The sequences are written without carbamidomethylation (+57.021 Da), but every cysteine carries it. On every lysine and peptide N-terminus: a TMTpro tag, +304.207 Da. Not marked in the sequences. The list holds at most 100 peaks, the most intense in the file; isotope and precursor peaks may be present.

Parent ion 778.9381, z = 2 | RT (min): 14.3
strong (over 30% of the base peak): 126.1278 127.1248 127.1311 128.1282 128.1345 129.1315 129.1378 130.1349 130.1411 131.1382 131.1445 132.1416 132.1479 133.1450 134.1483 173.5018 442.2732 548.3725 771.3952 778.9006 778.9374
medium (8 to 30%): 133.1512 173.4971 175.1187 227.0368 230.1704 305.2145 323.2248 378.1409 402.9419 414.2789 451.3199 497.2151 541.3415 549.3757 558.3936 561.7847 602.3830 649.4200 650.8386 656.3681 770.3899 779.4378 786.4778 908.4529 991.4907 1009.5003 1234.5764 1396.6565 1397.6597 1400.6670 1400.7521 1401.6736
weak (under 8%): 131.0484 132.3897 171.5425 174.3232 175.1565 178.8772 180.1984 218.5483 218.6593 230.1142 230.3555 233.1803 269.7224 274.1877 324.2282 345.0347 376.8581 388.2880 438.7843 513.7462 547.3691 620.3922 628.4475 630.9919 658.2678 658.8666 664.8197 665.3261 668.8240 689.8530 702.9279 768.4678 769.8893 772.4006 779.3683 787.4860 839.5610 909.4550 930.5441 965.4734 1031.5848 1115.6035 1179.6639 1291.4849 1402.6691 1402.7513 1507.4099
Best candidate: HVDDHTPK, 99%
Elemental formula: C56[13C]14H111N15[15N]4O20
Share of listed intensity explained: 67%
Bond coverage: 7 of 7
Neutral mass: 1555.862 Da
Assignments: reporter (126.1278); reporter (127.1248); reporter (127.1311); reporter (128.1282); reporter (128.1345); reporter (129.1315); reporter (129.1378); reporter (130.1349); reporter (130.1411); reporter (131.1382); reporter (131.1445); reporter (132.1416); reporter (132.1479); reporter (133.1450); reporter (133.1512); reporter (134.1483); whole tag (305.2145); a1 (414.2789); b1 (442.2732); y1 (451.3199); b2 (541.3415); y2 (548.3725); y2 M+1 (549.3757); y3 (649.4200); b3 (656.3681); y4-H2O (768.4678); b4 (771.3952); b4 M+1 (772.4006); parent^2+ (778.9374); parent^2+ M+1 (779.4378); y4 (786.4778); y4 M+1 (787.4860); b5 (908.4529); b5 M+1 (909.4550); b6-H2O (991.4907); b6 (1009.5003); y7 (1115.6035)

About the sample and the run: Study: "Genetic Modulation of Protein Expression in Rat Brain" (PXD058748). The analysed material came from Rattus norvegicus. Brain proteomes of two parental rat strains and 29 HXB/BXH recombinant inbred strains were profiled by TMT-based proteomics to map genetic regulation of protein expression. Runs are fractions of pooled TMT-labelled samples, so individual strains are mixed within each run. Recorded for this sample: material: whole brain. Protein digestion was performed with trypsin. Instrument used: Orbitrap Fusion. Fragmentation used: HCD.